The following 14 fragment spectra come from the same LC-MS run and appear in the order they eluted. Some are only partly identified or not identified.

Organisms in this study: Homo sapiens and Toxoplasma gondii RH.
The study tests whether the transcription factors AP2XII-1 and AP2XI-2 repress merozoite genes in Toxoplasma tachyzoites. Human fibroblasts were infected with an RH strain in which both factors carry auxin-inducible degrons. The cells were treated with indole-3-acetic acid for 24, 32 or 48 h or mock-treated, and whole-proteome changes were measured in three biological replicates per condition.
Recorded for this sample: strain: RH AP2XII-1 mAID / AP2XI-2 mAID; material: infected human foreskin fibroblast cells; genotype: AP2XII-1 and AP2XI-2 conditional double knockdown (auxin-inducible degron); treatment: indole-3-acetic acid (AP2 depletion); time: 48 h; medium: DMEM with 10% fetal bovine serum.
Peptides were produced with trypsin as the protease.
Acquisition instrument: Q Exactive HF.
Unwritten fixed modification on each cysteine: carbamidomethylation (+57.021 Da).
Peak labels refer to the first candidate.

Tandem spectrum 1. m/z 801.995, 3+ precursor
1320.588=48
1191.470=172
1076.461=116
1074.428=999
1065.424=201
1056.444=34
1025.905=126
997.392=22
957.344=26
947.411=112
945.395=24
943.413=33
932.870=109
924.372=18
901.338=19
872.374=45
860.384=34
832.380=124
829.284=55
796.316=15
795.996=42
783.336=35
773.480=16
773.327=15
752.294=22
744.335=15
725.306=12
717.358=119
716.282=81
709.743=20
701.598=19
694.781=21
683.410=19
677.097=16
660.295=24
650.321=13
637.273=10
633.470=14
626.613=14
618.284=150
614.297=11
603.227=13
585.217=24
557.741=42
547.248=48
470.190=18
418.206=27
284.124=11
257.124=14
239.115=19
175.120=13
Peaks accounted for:
- y1 +R, 175.12
- y4 +AGD, 418.21
- y5 +E, 547.25
- y6 +A, 618.28
- y7 +V, 717.36
- y8 +D, 832.38
- y9 +D, 947.41
- y10 +E, 1076.46
- y11 +D, 1191.47
- y12^2 +K, 660.30
- y17^2, 932.87
- y18^2 +E, 997.39
- y19^2 +G, 1025.91
- y20^2 +P, 1074.43
- b2 +QQ, 257.12
- y14-H2O^2, 773.33
- y20-H2O^2, 1065.42
- b2-H2O, 239.12
- precursor-H2O^3, 796.00
- precursor-NH3^3, 796.32
- internal PGE, 284.12
- internal PGEGE, 470.19
- internal PGEGED, 585.22
Peptide: QQPGEGEDEDKDEDDVAEAGDR
Confidence in the match: almost certain
Intensity explained: 78% | Order not fixed by the main ion series: G6-D10, A19-D21

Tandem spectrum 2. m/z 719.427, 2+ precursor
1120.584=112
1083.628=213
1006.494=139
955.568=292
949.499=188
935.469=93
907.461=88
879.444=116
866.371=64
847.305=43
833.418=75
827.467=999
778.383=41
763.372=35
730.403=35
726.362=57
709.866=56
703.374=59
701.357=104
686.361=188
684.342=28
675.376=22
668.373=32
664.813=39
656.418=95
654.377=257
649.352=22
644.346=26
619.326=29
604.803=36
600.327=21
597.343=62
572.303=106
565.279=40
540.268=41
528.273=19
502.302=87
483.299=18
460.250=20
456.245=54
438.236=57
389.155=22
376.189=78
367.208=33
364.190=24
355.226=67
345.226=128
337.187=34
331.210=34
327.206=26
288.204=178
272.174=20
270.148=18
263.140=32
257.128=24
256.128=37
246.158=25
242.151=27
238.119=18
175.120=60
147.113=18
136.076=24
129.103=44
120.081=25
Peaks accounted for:
- y1 +R, 175.12
- y2 +L, 288.20
- y4 +VD, 502.30
- y6 +LD, 730.40
- y7 +P, 827.47
- y8 +K, 955.57
- y9 +Q, 1083.63
- b4, 483.30
- y10-H2O^2, 597.34
- y11-NH3^2, 654.38
- internal IQ, 242.15
- internal QQ, 257.13
- internal PLDVD, 540.27
Peptide: LIQQKPLDVDLR
Confidence in the match: almost certain
Intensity explained: 45% | Order not fixed by the main ion series: L1-Q3, L7-D8, V9-D10

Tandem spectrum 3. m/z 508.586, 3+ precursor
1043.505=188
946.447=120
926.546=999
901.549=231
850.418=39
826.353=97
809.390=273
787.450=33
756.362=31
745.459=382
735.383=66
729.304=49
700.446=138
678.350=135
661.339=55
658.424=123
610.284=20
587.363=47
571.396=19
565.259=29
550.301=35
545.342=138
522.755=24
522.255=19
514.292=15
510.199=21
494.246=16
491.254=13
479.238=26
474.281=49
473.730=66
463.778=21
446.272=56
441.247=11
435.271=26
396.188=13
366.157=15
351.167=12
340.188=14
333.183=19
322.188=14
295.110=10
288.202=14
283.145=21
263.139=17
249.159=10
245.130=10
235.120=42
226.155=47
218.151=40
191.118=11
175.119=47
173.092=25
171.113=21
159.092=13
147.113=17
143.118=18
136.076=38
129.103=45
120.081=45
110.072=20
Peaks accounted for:
- y1 +K, 147.11
- y2 +A, 218.15
- y6, 678.35
- y7 +M, 809.39
- y8 +H, 946.45
- y8^2, 473.73
- y9 +P, 1043.51
- y9^2, 522.26
- b2 +VA, 171.11
- y1-H2O, 129.10
- a2, 143.12
- internal PHMLM, 610.28
- immonium H, 110.07
- immonium F, 120.08
- immonium Y, 136.08
- y9^2 13C, 522.76
Peptide: VAFYPHMLMTDAK
Confidence in the match: almost certain
Intensity explained: 26% | Order not fixed by the main ion series: V1-A2, F3-Y4, L8-D11
Further peaks fit a co-eluting peptide: LGVSLVLSAR, 2+, precursor 507.82. Ions: y1 175.12, y4 446.27, y5 545.34, y6 658.42, y7 745.46, y9 901.55

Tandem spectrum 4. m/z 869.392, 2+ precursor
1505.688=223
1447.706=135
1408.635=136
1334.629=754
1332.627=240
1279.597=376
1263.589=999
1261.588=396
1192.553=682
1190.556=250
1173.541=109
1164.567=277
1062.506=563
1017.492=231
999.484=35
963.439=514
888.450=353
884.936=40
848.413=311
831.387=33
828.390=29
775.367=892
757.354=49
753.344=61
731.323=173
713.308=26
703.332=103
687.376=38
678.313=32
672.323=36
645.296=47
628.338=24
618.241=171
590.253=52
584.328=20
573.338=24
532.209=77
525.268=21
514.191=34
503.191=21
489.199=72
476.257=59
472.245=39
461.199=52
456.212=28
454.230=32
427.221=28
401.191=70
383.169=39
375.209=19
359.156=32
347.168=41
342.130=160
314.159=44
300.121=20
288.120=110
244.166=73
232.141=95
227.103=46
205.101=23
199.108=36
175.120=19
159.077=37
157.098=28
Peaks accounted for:
- y2 +PK, 244.17
- y3 +M, 375.21
- y4 +T, 476.26
- y6 +SD, 678.31
- y7 +P, 775.37
- y8 +L, 888.45
- y9 +E, 1017.49
- y10 +F, 1164.57
- y11 +D, 1279.60
- y12 +E, 1408.64
- y13 +P, 1505.69
- y13^2, 753.34
- y7-H2O, 757.35
- y9-H2O, 999.48
- y11-H2O, 1261.59
- a2, 205.10
- internal PSD, 300.12
- internal PED, 342.13
- internal ELPS, 427.22
- internal PEDF, 489.20
- internal PSDTM, 532.21
- internal PEDFE, 618.24
- internal PEDFEL, 731.32
Peptide: TMPEDFELPSDTMPK
Confidence in the match: almost certain
Intensity explained: 40% | Order not fixed by the main ion series: T1-M2, S10-D11, P14-K15

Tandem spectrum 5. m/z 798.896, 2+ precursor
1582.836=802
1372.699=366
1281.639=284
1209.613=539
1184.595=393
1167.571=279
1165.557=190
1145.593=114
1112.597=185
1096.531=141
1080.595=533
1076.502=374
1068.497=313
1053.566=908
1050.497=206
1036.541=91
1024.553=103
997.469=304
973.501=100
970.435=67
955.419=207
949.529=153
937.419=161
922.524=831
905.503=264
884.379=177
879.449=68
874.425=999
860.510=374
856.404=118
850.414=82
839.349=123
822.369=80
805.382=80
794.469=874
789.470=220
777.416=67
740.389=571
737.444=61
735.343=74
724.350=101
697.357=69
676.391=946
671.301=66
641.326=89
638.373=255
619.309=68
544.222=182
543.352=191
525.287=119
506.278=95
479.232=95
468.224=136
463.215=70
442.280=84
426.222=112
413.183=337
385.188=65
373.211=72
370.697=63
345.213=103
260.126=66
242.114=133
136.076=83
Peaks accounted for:
- y3 +NHR, 426.22
- y4 +V, 525.29
- y5 +L, 638.37
- y6 +V, 737.44
- y7 +G, 794.47
- y8 +Q, 922.52
- y9 +M, 1053.57
- y10 +M, 1184.60
- y11 +P, 1281.64
- y11^2, 641.33
- b4, 413.18
- b5 +M, 544.22
- y8-NH3, 905.50
- y9-NH3, 1036.54
- y10-NH3, 1167.57
- a4, 385.19
Peptide: [Gln->pyro-Glu]-QGFPMMQGVLVNHR
Confidence in the match: almost certain
Intensity explained: 33% | Order not fixed by the main ion series: Q1-F3, N12-R14

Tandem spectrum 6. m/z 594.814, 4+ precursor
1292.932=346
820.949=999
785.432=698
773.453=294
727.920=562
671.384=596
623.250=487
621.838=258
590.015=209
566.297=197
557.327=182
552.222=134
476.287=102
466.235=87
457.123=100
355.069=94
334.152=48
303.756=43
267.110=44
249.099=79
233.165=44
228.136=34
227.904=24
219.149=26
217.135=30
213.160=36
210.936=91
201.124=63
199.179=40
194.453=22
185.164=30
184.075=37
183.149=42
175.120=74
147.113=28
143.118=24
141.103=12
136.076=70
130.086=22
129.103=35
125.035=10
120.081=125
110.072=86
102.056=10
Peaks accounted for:
- y1 +R, 175.12
- y10^2, 557.33
- y11^2 +E, 621.84
- y12^2 +V, 671.38
- y13^2 +L, 727.92
- y14^2 +D, 785.43
- y15^2 +A, 820.95
- b6, 552.22
- b7 +A, 623.25
- internal LV-CO, 185.16
- internal SL, 201.12
- internal LV, 213.16
- immonium E, 102.06
- immonium H, 110.07
Peptide: AHGGDNALADLVESLRPAAETLR
Confidence in the match: highly likely
Intensity explained: 64% | Order not fixed by the main ion series: A1-N6, S14-L22

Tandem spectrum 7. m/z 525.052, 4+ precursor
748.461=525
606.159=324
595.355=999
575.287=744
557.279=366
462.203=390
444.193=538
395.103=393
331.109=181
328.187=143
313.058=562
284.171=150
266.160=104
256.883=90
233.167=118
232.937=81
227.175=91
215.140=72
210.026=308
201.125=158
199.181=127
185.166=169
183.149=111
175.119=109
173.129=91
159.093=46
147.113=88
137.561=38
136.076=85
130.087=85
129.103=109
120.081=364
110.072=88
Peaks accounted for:
- y1 +K, 147.11
- y2 +H, 284.17
- y5 +PIT, 595.36
- b4, 462.20
- b5 +I, 575.29
- y1-H2O, 129.10
- y1-NH3, 130.09
- y2-H2O, 266.16
- b3-H2O, 331.11
- b4-H2O, 444.19
- b5-H2O, 557.28
- internal SL-CO, 173.13
- internal LI-CO, 199.18
- internal SL, 201.13
- internal IT, 215.14
- internal LI, 227.18
- internal VLD, 328.19
- immonium H, 110.07
Peptide: TCSLILIVLDVM[Oxidation]KPITHK
Confidence in the match: highly likely
Intensity explained: 58% | Order not fixed by the main ion series: T1-L4, L6-K13, P14-T16

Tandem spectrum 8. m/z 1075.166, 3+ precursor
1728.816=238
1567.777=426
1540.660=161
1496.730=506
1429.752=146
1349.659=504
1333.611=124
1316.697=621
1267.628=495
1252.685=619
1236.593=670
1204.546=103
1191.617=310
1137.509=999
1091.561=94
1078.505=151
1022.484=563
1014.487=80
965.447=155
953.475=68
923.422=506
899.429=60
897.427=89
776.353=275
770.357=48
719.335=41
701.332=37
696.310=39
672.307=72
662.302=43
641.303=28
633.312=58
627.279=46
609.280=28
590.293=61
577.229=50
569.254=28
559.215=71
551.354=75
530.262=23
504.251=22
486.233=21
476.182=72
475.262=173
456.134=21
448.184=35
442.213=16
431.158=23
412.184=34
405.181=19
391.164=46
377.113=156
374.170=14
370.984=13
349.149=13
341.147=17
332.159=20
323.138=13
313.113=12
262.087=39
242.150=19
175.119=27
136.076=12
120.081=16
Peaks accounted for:
- y1 +R, 175.12
- y4 +GKD, 475.26
- y5 +D, 590.29
- y6 +E, 719.34
- y7 +G, 776.35
- y8 +F, 923.42
- y9 +V, 1022.48
- y10 +D, 1137.51
- y10^2, 569.25
- y11 +V, 1236.59
- y12 +L, 1349.66
- y13 +F, 1496.73
- y14 +A, 1567.78
- b2 +M[Oxidation]N, 262.09
- b3 +D, 377.11
- b4 +V, 476.18
- b5 +T, 577.23
- b12, 1333.61
- y6-H2O, 701.33
- y17-H2O^2, 965.45
- b3-CH4SO, 313.11
- b4-CH4SO, 412.18
- b5-H2O, 559.22
- b6-H2O, 672.31
- a4, 448.18
- internal IQ, 242.15
- internal QGY, 349.15
- immonium F, 120.08
- immonium Y, 136.08
Peptide: M[Oxidation]NDVTIQQTTQGYCAFLVDVFGEDGKDR
Confidence in the match: almost certain
Intensity explained: 60% | Order not fixed by the main ion series: M1-N2, I6-G12, Y13-C14, G25-D27

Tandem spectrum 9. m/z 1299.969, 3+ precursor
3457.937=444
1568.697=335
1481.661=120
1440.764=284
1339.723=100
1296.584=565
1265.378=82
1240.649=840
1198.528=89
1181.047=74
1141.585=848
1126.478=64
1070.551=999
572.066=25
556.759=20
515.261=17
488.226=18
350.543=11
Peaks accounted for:
- y10, 1070.55
- y11 +A, 1141.59
- y12 +V, 1240.65
- y13 +V, 1339.72
- y14 +T, 1440.76
- b9, 1126.48
- b11 +AV, 1296.58
- b13 +GQ, 1481.66
- b14 +S, 1568.70
Peptide: SSFEFRNEEAVGQSELASLASSMTVVAPEGEALEVAR
Confidence in the match: highly likely
Intensity explained: 84% | Order not fixed by the main ion series: S1-E9, A10-V11, G12-Q13, E15-M23, P28-R37

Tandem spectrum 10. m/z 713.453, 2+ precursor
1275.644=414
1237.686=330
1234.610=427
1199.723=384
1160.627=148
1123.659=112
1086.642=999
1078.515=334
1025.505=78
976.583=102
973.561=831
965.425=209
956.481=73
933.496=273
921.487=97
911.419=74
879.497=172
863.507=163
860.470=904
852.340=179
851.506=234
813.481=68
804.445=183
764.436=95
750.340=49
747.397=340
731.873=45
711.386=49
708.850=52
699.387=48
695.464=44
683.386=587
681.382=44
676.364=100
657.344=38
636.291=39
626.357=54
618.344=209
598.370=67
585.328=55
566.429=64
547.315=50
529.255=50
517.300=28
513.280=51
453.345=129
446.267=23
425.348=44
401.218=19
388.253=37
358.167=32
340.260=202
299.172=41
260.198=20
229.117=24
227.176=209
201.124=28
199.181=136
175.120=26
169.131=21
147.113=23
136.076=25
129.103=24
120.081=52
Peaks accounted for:
- y1 +K, 147.11
- y3 +LQ, 388.25
- y4 +E, 517.30
- y5 +T, 618.34
- y6 +E, 747.40
- y7 +L, 860.47
- y8 +L, 973.56
- y9 +L, 1086.64
- y10 +I, 1199.72
- b2 +LL, 227.18
- b3 +I, 340.26
- b4 +L, 453.35
- b5 +L, 566.43
- y1-H2O, 129.10
- a2, 199.18
- a4, 425.35
Peptide: LLILLLETELQK
Confidence in the match: almost certain
Intensity explained: 45% | Order not fixed by the main ion series: L10-Q11
Further peaks fit a co-eluting peptide: VREQLGPVTQEFWDNLEKETASLR, 4+, precursor 712.12. Ions: y1 175.12, b4 513.28, y6 676.36, b6 683.39, y8 933.50, y10 1160.63

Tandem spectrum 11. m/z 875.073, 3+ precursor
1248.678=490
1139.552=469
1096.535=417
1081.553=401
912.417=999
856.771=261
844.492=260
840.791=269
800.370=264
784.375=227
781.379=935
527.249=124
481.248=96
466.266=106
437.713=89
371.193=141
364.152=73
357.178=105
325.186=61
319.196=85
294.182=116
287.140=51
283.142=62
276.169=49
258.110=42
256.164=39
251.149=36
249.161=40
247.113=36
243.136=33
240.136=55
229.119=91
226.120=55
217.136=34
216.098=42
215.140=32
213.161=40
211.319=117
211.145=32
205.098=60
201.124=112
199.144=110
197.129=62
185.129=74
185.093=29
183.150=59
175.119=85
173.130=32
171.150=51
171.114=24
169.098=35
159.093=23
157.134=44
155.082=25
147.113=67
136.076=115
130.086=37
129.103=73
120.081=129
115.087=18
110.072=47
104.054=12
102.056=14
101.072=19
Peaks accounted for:
- y1 +K, 147.11
- y3 +TA, 319.20
- y4 +F, 466.27
- y7 +GEE, 781.38
- y8 +M, 912.42
- y10 +NL, 1139.55
- b2 +FG, 205.10
- b4 +LY, 481.25
- y1-H2O, 129.10
- y1-NH3, 130.09
- y2-NH3, 201.12
- immonium E, 102.06
- immonium M, 104.05
- immonium F, 120.08
- immonium Y, 136.08
Peptide: FGLYEYFKDTYGNLMGEEFTAK
Confidence in the match: highly likely
Intensity explained: 40% | Order not fixed by the main ion series: F1-G2, L3-Y4, E5-G12, N13-L14, G16-E18, T20-A21

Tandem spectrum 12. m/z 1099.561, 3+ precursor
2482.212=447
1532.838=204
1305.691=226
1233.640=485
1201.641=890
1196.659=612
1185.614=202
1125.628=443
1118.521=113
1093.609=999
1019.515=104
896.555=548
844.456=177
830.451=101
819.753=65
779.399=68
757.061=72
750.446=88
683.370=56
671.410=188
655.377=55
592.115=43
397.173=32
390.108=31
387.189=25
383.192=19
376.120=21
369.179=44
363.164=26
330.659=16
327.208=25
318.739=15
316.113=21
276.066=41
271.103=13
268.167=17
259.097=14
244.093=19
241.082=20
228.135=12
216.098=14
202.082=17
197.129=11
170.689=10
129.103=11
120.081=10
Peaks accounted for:
- y8, 844.46
- y11 +PAL, 1125.63
- y12 +A, 1196.66
- y23^2, 1233.64
- b2 +EE, 259.10
- b3 +G, 316.11
- y23-CH4SO^2, 1201.64
- b2-H2O, 241.08
- b4-H2O, 397.17
- internal VAP, 268.17
- immonium F, 120.08
Peptide: EEGVLTMAPPVEFIFGM[Oxidation]HVAPALPTGELATR
Confidence in the match: about even

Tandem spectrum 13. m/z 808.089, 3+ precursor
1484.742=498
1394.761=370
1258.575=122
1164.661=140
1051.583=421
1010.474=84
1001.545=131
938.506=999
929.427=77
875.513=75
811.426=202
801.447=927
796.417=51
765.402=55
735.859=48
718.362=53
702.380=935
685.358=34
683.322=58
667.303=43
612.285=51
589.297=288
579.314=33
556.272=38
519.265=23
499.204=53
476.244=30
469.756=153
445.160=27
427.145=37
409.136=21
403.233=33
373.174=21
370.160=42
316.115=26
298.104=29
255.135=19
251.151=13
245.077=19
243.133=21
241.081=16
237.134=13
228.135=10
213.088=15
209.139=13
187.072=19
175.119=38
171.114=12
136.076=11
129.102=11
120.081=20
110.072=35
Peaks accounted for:
- y1 +R, 175.12
- y3 +ID, 403.23
- y5 +GE, 589.30
- y6 +I, 702.38
- y7 +V, 801.45
- y8 +H, 938.51
- y8^2, 469.76
- y9 +L, 1051.58
- y10 +L, 1164.66
- y12 +TE, 1394.76
- y15^2 +KQV, 875.51
- b2 +EG, 187.07
- b3 +E, 316.12
- b4 +E, 445.16
- b8, 929.43
- b11 +VTE, 1258.58
- b13 +LL, 1484.74
- y6-NH3, 685.36
- b3-H2O, 298.10
- b4-H2O, 427.15
- b9-H2O, 1010.47
- b10-H2O^2, 556.27
- internal IG, 171.11
- internal HV-CO, 209.14
- internal QV, 228.14
- internal HV, 237.13
- internal EL, 243.13
- internal LH, 251.15
- immonium H, 110.07
Peptide: EGEELDKQVTELLHVIGEIDR
Confidence in the match: almost certain
Intensity explained: 84% | Order not fixed by the main ion series: E1-G2, L5-D6, K7-Q8, T10-E11, G17-E18, I19-D20

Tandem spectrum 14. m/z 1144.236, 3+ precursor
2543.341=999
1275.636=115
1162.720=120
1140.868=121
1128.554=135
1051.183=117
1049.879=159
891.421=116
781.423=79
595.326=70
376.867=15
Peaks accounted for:
- y5, 595.33
- y7 +SV, 781.42
- y10 +FAE, 1128.55
- y11 +F, 1275.64
- b7, 891.42
Peptide: ETDELFRPPLEDTIVQASNFFAESVGSLYR
Confidence in the match: about even